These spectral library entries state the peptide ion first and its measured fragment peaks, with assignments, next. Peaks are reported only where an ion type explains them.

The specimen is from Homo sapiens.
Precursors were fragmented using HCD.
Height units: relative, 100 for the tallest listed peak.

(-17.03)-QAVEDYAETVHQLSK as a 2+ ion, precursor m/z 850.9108
129.103 27 y1-H2O
130.087 9 y1-NH3
136.076 25 immonium Y
147.113 25 y1
229.119 22 int. VE
234.144 30 y2
245.077 20 int. ED
254.149 28 a3
282.144 51 b3
344.145 33 int. VED
347.228 15 y3
411.188 24 b4
475.284 18 y4
508.204 9 b5-H2O
526.213 87 b5
588.306 18 y10^2
612.345 59 y5
645.816 30 y11^2
689.271 34 b6
710.343 28 y12^2
711.423 19 y6
812.460 37 y7
841.904 9 p-H2O^2
923.503 16 y8-H2O
941.505 67 y8
1012.539 100 y9
1175.605 41 y10
1290.635 32 y11
1419.667 20 y12
1467.685 16 b13
Posterior probability: 0.99

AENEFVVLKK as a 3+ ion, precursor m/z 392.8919
102.055 48 immonium E
120.081 65 immonium F
129.102 100 y1-H2O
130.086 17 y1-NH3
147.112 33 y1
173.092 78 a2
201.086 28 b2
216.097 20 int. EN-CO
219.149 6 int. FV-CO
226.081 19 int. EN-H2O
242.186 20 int. LK
244.092 27 int. EN
244.184 5 y4^2
247.144 7 int. FV
257.196 7 y2-H2O
275.208 32 y2
315.130 6 b3
346.210 7 int. FVV
388.291 30 y3
391.161 12 int. NEF
422.769 10 y7-H2O^2
444.169 9 b4
487.359 42 y4
488.794 6 y8^2
544.311 7 y9-H2O^2
586.429 20 y5
733.496 25 y6
Posterior probability: 0.99

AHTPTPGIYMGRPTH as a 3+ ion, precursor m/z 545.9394
110.071 29 immonium H
136.076 72 immonium Y
155.081 11 int. PG
156.076 23 y1
171.112 20 int. GI
181.109 14 a2
199.107 20 int. TP
209.103 100 b2
239.113 20 y2-H2O
292.138 11 b3-H2O
310.151 55 b3
354.175 8 y3
431.202 31 y7^2
539.935 20 p-H2O^3
564.784 65 y10^2
567.300 76 y5
615.299 8 y11^2
644.309 39 b7-H2O
662.321 10 b7
663.828 18 y12^2
698.338 66 y6
714.353 26 y13^2
757.395 23 b8-H2O
775.407 10 b8
861.402 83 y7
1031.512 24 y9
1128.560 47 y10
Posterior probability: 0.99

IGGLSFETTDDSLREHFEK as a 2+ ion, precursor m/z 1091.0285
171.113 19 b2
228.135 32 b3
423.226 32 y3
560.288 31 y4
879.919 18 b16^2
920.923 26 y15^2
921.424 39 y15^2 isotope
953.455 33 b17^2
977.448 23 y16^2
1005.975 21 y17^2
1017.982 45 b18^2
1045.548 41 y8
1082.024 66 p-H2O^2
1082.524 100 p-NH3^2
1160.560 58 y9
1275.610 23 y10
1376.647 24 y11
1377.660 28 y11 isotope
1477.681 39 y12
1606.748 25 y13
1753.812 28 y14
1758.839 22 b16
1840.849 19 y15
Posterior probability: 0.99